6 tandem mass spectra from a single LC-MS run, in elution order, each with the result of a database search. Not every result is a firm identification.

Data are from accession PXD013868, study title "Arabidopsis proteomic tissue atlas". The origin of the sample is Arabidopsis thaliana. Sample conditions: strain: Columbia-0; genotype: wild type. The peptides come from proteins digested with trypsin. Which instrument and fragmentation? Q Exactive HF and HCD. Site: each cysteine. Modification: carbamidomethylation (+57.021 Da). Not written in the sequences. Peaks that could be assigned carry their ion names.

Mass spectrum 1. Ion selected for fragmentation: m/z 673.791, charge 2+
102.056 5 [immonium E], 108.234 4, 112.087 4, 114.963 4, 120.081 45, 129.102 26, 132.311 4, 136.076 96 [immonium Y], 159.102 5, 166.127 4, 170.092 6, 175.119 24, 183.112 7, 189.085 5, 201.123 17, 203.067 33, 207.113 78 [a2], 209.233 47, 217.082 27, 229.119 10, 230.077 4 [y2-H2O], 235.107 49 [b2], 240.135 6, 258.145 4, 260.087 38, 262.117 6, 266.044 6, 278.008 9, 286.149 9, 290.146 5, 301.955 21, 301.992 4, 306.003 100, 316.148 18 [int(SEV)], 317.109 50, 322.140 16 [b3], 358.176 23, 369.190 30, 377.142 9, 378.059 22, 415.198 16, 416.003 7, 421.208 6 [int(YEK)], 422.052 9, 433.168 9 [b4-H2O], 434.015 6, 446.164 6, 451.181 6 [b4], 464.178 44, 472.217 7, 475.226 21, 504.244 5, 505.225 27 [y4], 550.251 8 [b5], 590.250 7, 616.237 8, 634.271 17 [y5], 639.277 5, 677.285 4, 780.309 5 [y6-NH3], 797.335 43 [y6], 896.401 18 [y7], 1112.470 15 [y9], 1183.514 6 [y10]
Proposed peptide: YASEVYEKEN(deam)N 55%; else YASEVYEKENN(deam) 40%

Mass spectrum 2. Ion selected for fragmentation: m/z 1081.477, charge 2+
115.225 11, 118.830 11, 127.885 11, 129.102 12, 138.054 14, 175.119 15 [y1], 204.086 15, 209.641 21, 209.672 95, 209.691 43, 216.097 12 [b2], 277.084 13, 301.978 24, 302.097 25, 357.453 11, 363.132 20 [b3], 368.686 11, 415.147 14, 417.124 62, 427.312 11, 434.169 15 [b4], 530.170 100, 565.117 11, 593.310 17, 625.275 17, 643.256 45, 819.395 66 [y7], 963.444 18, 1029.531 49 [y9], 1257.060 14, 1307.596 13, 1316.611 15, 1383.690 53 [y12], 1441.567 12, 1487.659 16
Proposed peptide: TNM(ox)AGDGDPQEPLPEGFVDR via the M+1 peak 90%

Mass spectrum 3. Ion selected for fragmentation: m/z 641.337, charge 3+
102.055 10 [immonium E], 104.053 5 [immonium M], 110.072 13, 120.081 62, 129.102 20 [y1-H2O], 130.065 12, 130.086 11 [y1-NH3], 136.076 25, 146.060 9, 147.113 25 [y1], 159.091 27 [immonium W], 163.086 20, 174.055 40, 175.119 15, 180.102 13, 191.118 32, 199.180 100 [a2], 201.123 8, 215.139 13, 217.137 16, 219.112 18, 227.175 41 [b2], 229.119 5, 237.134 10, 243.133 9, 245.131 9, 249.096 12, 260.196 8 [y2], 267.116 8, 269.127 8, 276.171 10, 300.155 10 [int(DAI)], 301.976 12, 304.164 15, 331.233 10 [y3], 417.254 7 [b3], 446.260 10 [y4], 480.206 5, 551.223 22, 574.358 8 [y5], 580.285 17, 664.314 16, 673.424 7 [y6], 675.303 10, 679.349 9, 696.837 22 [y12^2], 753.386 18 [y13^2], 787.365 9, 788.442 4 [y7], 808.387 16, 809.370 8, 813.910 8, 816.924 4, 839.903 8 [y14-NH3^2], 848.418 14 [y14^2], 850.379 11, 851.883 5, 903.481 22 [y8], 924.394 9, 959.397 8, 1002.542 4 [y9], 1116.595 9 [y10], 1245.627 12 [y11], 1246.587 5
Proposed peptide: LLW(kyn)LM(ox)ENVDDVKDAIK 90%

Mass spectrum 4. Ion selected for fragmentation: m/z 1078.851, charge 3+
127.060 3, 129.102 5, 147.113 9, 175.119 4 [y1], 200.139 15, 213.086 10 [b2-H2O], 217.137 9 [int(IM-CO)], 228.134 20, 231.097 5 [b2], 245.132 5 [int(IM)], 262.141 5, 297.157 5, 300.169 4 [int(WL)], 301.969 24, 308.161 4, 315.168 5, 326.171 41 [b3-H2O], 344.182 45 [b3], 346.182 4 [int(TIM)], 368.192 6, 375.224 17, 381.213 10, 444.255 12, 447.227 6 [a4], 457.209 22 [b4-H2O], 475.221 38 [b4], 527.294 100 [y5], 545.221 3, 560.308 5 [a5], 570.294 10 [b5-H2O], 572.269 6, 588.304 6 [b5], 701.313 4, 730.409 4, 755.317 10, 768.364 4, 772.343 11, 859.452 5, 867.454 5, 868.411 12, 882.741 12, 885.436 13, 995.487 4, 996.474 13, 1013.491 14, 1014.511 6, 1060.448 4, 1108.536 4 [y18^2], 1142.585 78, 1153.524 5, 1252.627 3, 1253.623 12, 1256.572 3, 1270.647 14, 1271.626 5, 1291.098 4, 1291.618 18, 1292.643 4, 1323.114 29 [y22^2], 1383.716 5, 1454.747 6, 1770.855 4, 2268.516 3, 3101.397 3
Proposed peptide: ETIMLPGCDYNHWLIVM(ox)EFPKDPAPSR via the M+2 peak 85%

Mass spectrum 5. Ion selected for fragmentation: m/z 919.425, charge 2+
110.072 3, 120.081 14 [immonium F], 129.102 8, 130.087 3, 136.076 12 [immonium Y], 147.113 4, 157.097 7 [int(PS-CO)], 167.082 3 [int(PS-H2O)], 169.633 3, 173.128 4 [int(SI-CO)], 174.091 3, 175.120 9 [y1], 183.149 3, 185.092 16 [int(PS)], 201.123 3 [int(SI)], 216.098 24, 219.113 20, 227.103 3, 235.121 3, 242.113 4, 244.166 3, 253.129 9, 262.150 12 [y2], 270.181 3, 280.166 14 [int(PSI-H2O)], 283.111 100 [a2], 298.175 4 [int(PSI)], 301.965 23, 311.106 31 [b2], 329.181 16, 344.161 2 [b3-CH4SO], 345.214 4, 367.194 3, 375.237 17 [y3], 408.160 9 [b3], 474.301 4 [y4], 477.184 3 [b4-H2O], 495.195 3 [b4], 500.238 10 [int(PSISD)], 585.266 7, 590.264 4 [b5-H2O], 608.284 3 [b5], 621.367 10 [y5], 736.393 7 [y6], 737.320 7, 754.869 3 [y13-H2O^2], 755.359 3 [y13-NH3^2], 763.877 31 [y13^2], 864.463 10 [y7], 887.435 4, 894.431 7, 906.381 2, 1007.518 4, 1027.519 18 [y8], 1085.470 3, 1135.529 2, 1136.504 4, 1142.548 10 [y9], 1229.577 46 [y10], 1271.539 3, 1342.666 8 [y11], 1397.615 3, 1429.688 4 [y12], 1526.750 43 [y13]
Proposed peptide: M(ox)YPSISDYQDFVLSR via the M+1 peak 99%

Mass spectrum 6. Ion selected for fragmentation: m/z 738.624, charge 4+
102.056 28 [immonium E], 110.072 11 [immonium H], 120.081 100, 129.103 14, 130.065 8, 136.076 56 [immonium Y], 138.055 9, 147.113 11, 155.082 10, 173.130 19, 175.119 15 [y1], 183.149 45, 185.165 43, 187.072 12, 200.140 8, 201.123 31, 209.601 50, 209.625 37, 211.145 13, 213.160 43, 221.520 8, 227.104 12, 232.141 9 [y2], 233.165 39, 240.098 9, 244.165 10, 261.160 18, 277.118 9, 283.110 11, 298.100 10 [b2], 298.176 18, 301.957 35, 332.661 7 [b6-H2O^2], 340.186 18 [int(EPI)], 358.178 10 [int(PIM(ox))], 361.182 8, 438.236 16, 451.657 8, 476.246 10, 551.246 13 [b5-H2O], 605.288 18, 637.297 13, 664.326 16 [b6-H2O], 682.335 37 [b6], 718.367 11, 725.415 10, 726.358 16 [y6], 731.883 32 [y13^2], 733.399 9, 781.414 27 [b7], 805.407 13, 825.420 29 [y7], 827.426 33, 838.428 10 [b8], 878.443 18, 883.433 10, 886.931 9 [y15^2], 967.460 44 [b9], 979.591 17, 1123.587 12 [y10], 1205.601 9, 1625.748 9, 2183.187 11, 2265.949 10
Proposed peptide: HCALSLVGEPIM(ox)YPEINALVDELHGR via the M+2 peak 90%